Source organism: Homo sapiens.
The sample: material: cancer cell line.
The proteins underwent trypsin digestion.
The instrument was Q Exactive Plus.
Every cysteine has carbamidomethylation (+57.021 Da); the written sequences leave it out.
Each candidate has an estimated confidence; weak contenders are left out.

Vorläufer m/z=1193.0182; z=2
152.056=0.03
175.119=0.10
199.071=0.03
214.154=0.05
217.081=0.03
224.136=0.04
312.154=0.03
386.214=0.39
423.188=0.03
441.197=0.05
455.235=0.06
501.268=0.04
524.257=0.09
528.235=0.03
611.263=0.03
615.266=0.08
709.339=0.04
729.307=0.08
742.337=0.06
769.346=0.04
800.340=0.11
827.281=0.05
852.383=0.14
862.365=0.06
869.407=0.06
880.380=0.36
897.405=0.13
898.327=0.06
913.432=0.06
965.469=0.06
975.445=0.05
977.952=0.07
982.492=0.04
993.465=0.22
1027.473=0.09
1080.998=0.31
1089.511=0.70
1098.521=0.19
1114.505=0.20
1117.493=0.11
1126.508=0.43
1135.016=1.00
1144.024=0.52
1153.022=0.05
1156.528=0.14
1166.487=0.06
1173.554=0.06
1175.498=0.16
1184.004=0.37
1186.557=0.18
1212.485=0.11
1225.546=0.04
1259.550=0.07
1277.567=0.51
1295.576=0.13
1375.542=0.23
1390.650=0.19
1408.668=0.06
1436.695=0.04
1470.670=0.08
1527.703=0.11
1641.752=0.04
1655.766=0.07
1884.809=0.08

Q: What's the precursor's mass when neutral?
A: Using (m/z − 1.00728) × 2, the mass is 2384.022 Da.

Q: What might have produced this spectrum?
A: QISESTNHIYSNLANCS[+79.9663]PNR
Estimated confidence: 99%

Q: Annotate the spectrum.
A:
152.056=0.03 none
175.119=0.10 y1
199.071=0.03 int(SE-H2O)
214.154=0.05 a2
217.081=0.03 int(SE)
224.136=0.04 b2-H2O
312.154=0.03 b3-NH3
386.214=0.39 y3
423.188=0.03 none
441.197=0.05 b4-NH3
455.235=0.06 y4-H3PO4
501.268=0.04 none
524.257=0.09 none
528.235=0.03 b5-NH3
611.263=0.03 none
615.266=0.08 y5-H3PO4
709.339=0.04 none
729.307=0.08 y6-H3PO4
742.337=0.06 b7-H2O
769.346=0.04 none
800.340=0.11 y7-H3PO4
827.281=0.05 y6
852.383=0.14 none
862.365=0.06 none
869.407=0.06 a8
880.380=0.36 b8-NH3
897.405=0.13 b8
898.327=0.06 y7
913.432=0.06 y8-H3PO4
965.469=0.06 none
975.445=0.05 none
977.952=0.07 none
982.492=0.04 none
993.465=0.22 b9-NH3
1027.473=0.09 y9-H3PO4
1080.998=0.31 none
1089.511=0.70 none
1098.521=0.19 none
1114.505=0.20 y10-H3PO4
1117.493=0.11 none
1126.508=0.43 none
1135.016=1.00 none
1144.024=0.52 parent-H3PO4 2+
1153.022=0.05 none
1156.528=0.14 b10-NH3
1166.487=0.06 none
1173.554=0.06 b10
1175.498=0.16 none
1184.004=0.37 parent-H2O 2+
1186.557=0.18 none
1212.485=0.11 y10
1225.546=0.04 none
1259.550=0.07 none
1277.567=0.51 y11-H3PO4
1295.576=0.13 none
1375.542=0.23 y11
1390.650=0.19 y12-H3PO4
1408.668=0.06 none
1436.695=0.04 none
1470.670=0.08 b13-NH3
1527.703=0.11 y13-H3PO4
1641.752=0.04 y14-H3PO4
1655.766=0.07 b15-NH3
1884.809=0.08 none

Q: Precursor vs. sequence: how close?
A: The deviation from the calculated m/z of 1193.0181 is +0.1 ppm.